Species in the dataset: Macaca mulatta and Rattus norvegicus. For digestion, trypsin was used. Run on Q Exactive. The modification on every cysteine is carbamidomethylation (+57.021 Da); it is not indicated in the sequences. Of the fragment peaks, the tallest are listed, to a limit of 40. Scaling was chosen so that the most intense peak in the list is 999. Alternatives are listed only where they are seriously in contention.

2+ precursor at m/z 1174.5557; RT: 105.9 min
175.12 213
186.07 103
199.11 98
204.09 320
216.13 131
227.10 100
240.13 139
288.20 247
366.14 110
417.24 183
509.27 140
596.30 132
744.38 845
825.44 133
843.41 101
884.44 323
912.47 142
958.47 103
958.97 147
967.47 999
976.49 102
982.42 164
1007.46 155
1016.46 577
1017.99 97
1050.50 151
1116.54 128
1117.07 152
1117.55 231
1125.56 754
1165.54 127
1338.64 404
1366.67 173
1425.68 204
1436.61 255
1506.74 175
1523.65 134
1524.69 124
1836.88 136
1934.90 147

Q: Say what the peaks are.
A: 175.12 (y1 +R), 288.20 (y2 +L), 417.24 (y3 +E), 744.38 (y6 +PTE), 982.42 (y8 +AS[+79.9663]), 1436.61 (y12), 1523.65 (y13 +S), 1016.46 (y18^2), 216.13 (b2 +SK), 825.44 (b8), 912.47 (b9 +S), 1366.67 (b13), 884.44 (y8-H3PO4), 1338.64 (y12-H3PO4), 1425.68 (y13-H3PO4), 1836.88 (y17-H3PO4), 967.47 (y18-H3PO4^2), 1007.46 (y18-H2O^2), 1017.99 (y19-H3PO4^2), 199.11 (b2-NH3), 1506.74 (b15-H3PO4), 1125.56 (precursor-H3PO4^2), 1165.54 (precursor-H2O^2), 509.27 (int(PPSNL)), 596.30 (int(PPSNLS))

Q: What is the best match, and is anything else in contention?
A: SKTPPSNLSPIEDAS[+79.9663]PTEELR
Probability correct: 0.99